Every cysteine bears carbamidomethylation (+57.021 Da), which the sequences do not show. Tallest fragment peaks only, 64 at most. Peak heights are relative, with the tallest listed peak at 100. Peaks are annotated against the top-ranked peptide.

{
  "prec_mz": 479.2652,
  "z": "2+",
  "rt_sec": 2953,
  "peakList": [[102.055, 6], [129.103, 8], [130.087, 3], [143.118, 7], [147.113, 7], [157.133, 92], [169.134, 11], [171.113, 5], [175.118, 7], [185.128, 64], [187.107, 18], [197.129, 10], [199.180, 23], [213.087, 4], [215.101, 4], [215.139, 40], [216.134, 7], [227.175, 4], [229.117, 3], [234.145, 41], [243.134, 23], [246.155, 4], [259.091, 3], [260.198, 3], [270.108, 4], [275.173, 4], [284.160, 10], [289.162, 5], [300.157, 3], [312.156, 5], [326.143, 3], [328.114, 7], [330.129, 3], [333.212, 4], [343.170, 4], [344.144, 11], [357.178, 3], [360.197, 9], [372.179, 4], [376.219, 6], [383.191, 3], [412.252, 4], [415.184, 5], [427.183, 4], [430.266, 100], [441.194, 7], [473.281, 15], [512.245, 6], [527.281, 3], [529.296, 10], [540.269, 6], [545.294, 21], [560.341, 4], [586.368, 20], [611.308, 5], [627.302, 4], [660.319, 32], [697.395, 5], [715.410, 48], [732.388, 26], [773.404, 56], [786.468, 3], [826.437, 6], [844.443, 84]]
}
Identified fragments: 430.266 = y4+; 157.133 = a2+; 844.443 = y8+; 185.128 = b2+; 773.404 = y7+; 234.145 = y2+; 660.319 = y6+; 545.294 = y5+; 187.107 = int(VS); 169.134 = int(PV-CO); 344.144 = int(LDD); 284.160 = int(PVS); 197.129 = int(PV); 129.103 = y1-H2O+; 216.134 = y2-H2O+; 147.113 = y1+; 328.114 = int(DDP); 826.437 = y8-H2O+; 415.184 = int(ALDD); 312.156 = int(DPV); 213.087 = int(DP); 333.212 = y3+; 412.252 = y4-H2O+; 427.183 = int(DDPV); 229.117 = int(LD); 300.157 = int(ALD); 527.281 = y5-H2O+; 130.087 = y1-NH3+
Peptide candidates:
1. IALDDPVSK (99%)
Formula: C42H72N10O15
Monoisotopic mass: 956.5179 Da
Precursor error: -2.1 ppm
Share of listed intensity explained: 65%
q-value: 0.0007
Taxon: Cupriavidus metallidurans
Probably mixed in: IEELLNAR (2+, m/z 479.27): 175.118 = y1+; 243.134 = b2+; 246.155 = y2+; 360.197 = y3+; 372.179 = b3+; 473.281 = y4+; 586.368 = y5+; 715.410 = y6+

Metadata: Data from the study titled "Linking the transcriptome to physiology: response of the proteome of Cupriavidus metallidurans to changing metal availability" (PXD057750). The biological material was derived from Cupriavidus metallidurans CH34. Experimental condition: medium: Tris-buffered mineral salt medium with sodium gluconate. Enzymatic digestion was performed using trypsin. Fragmentation by HCD; spectra measured on Orbitrap Exploris 480.